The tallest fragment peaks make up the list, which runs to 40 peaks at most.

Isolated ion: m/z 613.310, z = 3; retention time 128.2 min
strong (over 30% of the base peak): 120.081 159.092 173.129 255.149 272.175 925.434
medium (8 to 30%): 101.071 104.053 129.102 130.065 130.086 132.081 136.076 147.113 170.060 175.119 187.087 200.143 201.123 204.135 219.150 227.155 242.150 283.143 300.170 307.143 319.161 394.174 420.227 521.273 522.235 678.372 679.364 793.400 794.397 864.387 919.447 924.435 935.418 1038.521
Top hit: TVLQFVSQADNIQSC(cam)K
Confidence: highly likely, 90%
Chemical formula: C78H128N22O27S
Calculated monoisotopic mass: 1836.9040 Da
Organism: Homo sapiens
Explained peaks: imm(Q) at 101.071; imm(F) at 120.081; y1-H2O at 129.102; y1-NH3 at 130.086; y1 at 147.113; a2 at 173.129; b2 at 201.123; y2 at 307.143; y3 at 394.174; y4 at 522.235; y7 at 864.387; y8 at 935.418

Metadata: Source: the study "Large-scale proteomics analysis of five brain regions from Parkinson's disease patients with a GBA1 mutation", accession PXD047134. Source species: Homo sapiens. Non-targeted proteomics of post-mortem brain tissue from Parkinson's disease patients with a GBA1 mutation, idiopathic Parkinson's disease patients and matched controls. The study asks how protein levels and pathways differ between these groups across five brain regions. Cleaved with trypsin. The instrument in this experiment was Q Exactive HF; ions were fragmented by HCD.